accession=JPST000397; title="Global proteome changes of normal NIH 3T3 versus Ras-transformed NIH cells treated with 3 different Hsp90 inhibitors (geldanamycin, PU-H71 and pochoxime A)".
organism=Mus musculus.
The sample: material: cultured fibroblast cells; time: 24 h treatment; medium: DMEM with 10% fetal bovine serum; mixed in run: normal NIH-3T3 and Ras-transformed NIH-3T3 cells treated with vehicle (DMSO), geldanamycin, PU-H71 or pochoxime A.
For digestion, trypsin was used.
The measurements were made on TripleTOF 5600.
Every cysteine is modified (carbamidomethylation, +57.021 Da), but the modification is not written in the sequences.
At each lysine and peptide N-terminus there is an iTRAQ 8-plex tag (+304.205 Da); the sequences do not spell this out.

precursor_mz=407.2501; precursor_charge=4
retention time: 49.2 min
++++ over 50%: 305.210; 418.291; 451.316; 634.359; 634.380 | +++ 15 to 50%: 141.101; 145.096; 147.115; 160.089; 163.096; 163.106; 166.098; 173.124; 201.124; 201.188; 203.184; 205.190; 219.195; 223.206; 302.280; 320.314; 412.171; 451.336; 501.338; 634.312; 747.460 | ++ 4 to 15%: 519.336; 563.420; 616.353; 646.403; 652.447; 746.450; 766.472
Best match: ITDILDSIK
Match probability: 0.99
Modified residues: only the fixed ones
Chemical formula: C59[13C]14H128N16[15N]2O22
Precursor mass error: -9.1 ppm
Intensity explained: 29%
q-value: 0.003
Protein: Carbonic anhydrase 13 (Ca13, Q9D6N1)
Position in protein: 161-169
Taxon: Mus musculus
Measured neutral mass: 1624.971 Da
Order not fixed by the main ion series: D6-I8
Labelled peaks: y1 = 451.32; y4 = 766.47; b1 = 418.29; b2 = 519.34; b3 = 634.38; b4 = 747.46; b2-H2O = 501.34; b3-H2O = 616.35